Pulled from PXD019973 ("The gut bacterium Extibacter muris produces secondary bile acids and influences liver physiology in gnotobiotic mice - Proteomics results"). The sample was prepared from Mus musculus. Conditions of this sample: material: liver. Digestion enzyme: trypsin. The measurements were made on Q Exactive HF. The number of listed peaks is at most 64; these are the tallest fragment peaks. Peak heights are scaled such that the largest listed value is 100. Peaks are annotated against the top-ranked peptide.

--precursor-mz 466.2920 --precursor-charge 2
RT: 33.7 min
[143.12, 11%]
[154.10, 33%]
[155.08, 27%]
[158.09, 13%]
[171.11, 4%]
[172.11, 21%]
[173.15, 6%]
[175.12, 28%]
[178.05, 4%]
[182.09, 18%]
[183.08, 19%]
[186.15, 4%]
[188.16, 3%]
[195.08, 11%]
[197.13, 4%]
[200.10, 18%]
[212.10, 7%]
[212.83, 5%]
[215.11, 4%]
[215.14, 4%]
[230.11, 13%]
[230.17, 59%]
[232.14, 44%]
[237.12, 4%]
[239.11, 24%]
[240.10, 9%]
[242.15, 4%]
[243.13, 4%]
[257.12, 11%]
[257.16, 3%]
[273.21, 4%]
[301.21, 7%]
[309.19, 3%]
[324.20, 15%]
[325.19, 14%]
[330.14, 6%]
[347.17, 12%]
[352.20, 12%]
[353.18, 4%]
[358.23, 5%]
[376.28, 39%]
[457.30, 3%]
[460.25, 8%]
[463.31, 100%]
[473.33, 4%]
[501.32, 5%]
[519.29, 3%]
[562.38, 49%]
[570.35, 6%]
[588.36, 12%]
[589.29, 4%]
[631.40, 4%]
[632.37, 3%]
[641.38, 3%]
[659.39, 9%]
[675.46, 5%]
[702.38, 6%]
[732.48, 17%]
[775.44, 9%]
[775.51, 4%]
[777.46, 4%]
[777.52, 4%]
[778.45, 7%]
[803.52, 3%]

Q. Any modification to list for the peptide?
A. Yes. The peptide carries the following: a TMT 6/10/11-plex tag on K7.

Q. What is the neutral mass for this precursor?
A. Taking the proton mass 1.00728 off the m/z and then multiplying by 2 gives 930.569 Da.

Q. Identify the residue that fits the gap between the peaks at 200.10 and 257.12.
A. The residue mass of glycine (G) is 57.02, which matches the gap of 57.02.

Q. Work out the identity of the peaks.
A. {"376.28": "y1 +K(tmt)", "463.31": "y2 +S", "562.38": "y3 +V", "675.46": "y4 +L", "732.48": "y5 +G", "803.52": "y6 +A", "200.10": "b2 +QA", "257.12": "b3 +G", "358.23": "y5-NH3 2+", "182.09": "b2-H2O", "183.08": "b2-NH3", "239.11": "b3-H2O", "240.10": "b3-NH3", "352.20": "b4-H2O", "353.18": "b4-NH3", "172.11": "a2", "143.12": "internal-GL-CO", "171.11": "internal-GL", "242.15": "internal-AGL", "230.17": "cleaved tag"}

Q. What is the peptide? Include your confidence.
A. QAGLVSK(tmt), 0.99

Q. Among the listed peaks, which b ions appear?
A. b2 and b3.

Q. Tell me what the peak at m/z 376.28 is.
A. The signal at m/z 376.28 is annotated y1: the last residue (K), charge 1+.

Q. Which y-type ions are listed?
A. y1, y2, y3, y4, y5 and y6.